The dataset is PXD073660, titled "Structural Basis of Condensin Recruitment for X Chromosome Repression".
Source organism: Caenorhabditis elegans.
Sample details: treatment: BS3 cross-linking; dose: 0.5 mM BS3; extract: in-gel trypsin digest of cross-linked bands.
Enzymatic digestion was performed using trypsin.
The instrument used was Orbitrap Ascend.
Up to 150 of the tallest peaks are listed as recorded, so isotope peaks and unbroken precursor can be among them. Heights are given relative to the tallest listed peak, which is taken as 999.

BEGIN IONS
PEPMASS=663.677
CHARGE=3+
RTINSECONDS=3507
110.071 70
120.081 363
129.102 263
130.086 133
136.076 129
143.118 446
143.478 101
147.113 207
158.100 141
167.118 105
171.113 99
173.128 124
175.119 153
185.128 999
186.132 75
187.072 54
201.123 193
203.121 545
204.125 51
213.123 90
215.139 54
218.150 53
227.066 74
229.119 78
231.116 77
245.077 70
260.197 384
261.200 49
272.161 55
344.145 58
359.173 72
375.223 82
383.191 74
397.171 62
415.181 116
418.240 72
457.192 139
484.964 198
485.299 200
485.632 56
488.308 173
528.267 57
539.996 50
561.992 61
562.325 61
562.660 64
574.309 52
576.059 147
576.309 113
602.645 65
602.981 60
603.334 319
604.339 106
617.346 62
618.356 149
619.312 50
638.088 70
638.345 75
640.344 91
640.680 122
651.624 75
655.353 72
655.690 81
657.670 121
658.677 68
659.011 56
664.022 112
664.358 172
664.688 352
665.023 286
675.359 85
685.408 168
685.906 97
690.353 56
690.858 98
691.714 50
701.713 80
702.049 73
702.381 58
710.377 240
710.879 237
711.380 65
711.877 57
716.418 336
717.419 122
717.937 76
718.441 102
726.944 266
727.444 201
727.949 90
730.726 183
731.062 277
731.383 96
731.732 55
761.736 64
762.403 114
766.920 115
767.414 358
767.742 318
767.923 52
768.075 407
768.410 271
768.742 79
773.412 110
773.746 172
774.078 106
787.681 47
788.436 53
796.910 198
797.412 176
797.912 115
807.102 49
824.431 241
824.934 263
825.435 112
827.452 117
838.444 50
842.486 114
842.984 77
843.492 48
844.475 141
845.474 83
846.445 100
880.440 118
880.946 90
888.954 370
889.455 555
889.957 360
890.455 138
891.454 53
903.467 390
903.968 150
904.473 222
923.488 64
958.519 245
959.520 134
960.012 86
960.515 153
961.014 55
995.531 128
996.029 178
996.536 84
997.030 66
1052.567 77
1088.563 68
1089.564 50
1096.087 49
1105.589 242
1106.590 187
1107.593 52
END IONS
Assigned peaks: 185.128 a2, 889.455 y15^2+ M+1, 260.197 y2, 888.954 y15^2+, 120.081 immonium F, 889.957 y15^2+ M+2, 716.418 y6, 603.334 y5, 129.102 y1-H2O, 824.934 y14^2+ M+1, 958.519 y8, 1105.589 y9, 824.431 y14^2+, 710.377 y12^2+, 710.879 y12^2+ M+1, 147.113 y1, 1106.590 y9 M+1, 488.308 y4, 960.515 y8 M+2, 844.475 y7, 457.192 b4, 890.455 y15^2+ M+3, 959.520 y8 M+1, 130.086 y1-NH3, 717.419 y6 M+1, 657.670 precursor-H2O^3+, 880.440 y15-NH3^2+, 827.452 y7-NH3, 415.181 int(EDLG), 766.920 y13^2+, 825.435 y14^2+ M+2, 604.339 y5 M+1, 213.123 b2, 880.946 y15-NH3^2+ M+1, 845.474 y7 M+1, 375.223 y3, 186.132 a2 M+1, 1088.563 y9-NH3, 711.380 y12^2+ M+2, 617.346 y10^2+, 344.145 int(DLD), 711.877 y12^2+ M+3, 1107.593 y9 M+2, 1089.564 y9-NH3 M+1, 261.200 y2 M+1
Leading candidate: (+42.01)-GIEDLGEKFNQLDLDLK [0.85] / something unlisted [0.15]
Modifications: acetylation on the N-terminus
Elemental formula: C88H141N21O31
Theoretical neutral mass: 1988.0102 Da
Bond coverage: 14 of 16
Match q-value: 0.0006
Neutral mass: 1988.009 Da